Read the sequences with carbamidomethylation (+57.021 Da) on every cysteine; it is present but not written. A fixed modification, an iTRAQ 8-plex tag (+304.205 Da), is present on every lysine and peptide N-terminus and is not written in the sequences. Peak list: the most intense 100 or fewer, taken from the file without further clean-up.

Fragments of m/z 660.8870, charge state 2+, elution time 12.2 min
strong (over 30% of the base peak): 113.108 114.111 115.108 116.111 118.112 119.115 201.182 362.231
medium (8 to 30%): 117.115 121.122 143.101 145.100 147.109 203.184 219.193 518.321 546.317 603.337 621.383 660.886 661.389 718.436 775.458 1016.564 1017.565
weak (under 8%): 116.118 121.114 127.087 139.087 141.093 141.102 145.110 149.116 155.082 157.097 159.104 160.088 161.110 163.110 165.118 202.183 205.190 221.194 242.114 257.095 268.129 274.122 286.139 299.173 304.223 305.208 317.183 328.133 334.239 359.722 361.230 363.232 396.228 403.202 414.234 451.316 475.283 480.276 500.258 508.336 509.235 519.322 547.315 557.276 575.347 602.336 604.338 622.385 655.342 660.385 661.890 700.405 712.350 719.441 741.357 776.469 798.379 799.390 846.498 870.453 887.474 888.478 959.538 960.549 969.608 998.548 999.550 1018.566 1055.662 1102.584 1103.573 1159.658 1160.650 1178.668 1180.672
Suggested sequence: GP(ox)AGPP(ox)GK
Estimated confidence: 0.90
Theoretical neutral mass: 1319.7659 Da | Precursor error: -4.9 ppm | Share of listed intensity explained: 68% | Bonds covered: 7 of 7 | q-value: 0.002 | Organism: Homo sapiens | Precursor neutral mass: 1319.759 Da
Interpreted peaks: 113.108 tag reporter | 114.111 tag reporter | 115.108 tag reporter | 116.111 tag reporter | 116.118 tag reporter | 117.115 tag reporter | 118.112 tag reporter | 119.115 tag reporter | 121.114 tag reporter | 121.122 tag reporter | 242.114 internal-P(ox)AG | 268.129 internal-GPP(ox) | 305.208 cleaved tag | 334.239 a1 | 359.722 y4^2 | 362.231 b1 | 363.232 b1 13C | 451.316 y1 | 475.283 b2 | 480.276 y7^2 | 508.336 y2 | 509.235 internal-P(ox)AGPP(ox)G | 518.321 a3 | 519.322 a3 13C | 546.317 b3 | 547.315 b3 13C | 575.347 a4 | 603.337 b4 | 604.338 b4 13C | 621.383 y3 | 622.385 y3 13C | 660.886 parent^2 | 661.389 parent^2 13C | 661.890 parent^2 13C2 | 718.436 y4 | 719.441 y4 13C | 775.458 y5 | 846.498 y6 | 870.453 b7 | 959.538 y7 | 960.549 y7 13C

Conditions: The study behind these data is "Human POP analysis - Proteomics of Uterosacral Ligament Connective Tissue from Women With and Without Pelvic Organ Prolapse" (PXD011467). Sample organism: Homo sapiens. Sample conditions: material: uterosacral ligament connective tissue. Proteolysis: trypsin. Measured on Q Exactive.